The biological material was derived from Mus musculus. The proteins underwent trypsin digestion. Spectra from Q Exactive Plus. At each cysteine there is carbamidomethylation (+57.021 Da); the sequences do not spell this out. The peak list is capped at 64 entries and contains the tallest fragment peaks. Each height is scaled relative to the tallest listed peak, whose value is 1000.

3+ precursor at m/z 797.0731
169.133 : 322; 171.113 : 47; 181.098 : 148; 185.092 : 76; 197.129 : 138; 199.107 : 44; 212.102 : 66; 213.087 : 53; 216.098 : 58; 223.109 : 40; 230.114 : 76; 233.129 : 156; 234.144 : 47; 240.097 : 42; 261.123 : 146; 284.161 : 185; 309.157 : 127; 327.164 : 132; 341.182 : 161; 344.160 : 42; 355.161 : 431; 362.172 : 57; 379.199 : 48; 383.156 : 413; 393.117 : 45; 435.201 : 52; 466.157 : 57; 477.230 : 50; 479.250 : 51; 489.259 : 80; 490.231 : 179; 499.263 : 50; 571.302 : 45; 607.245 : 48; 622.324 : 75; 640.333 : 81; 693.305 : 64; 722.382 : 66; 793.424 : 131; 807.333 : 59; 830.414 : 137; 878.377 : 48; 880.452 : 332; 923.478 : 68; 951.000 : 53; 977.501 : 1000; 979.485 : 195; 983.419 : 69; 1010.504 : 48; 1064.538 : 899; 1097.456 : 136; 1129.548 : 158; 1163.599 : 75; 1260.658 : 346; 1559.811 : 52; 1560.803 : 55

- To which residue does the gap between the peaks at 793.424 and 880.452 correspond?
  The gap is 87.028, which matches serine (S), residue mass 87.032.

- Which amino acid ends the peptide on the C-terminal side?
  Tyrosine (Y)

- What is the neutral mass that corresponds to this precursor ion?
  Using (m/z − 1.00728) × 3, the mass is 2388.197 Da.

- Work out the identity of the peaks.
  479.250: y4, 722.382: y6, 793.424: y7, 880.452: y8, 977.501: y9, 489.259: y9++, 1064.538: y10, 1163.599: y11, 1260.658: y12, 1559.811: y15, 261.123: b2, 362.172: b3, 490.231: b4, 830.414: b7, 1129.548: b10, 622.324: y12-NH3++, 344.160: b3-H2O, 1010.504: b9-H2O, 233.129: a2, 169.133: internal PV-CO, 171.113: internal PT-CO, 181.098: internal PT-H2O, 185.092: internal SP, 197.129: internal PV, 199.107: internal PT, 212.102: internal TQ-H2O, 213.087: internal PD, 230.114: internal TQ, 284.161: internal PVS, 309.157: internal PTQ-H2O, 327.164: internal PTQ, 341.182: internal PDK, 499.263: internal PSASR, 640.333: internal PDKPTT, 1560.803: y15 M+1

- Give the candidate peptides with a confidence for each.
  #1 YPTQPDKPTTPVSPSASRPSLY (very strong, 99%)

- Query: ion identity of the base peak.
  The signal at m/z 977.501 corresponds to y9, namely the last 9 residues (PSASRPSLY), charge 1+.

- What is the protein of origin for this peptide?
  Protein phosphatase 1 regulatory subunit 12B (Ppp1r12b, Q8BG95), residues 717 to 738.

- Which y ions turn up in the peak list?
  y4, y6, y7, y8, y9, y10, y11, y12 and y15.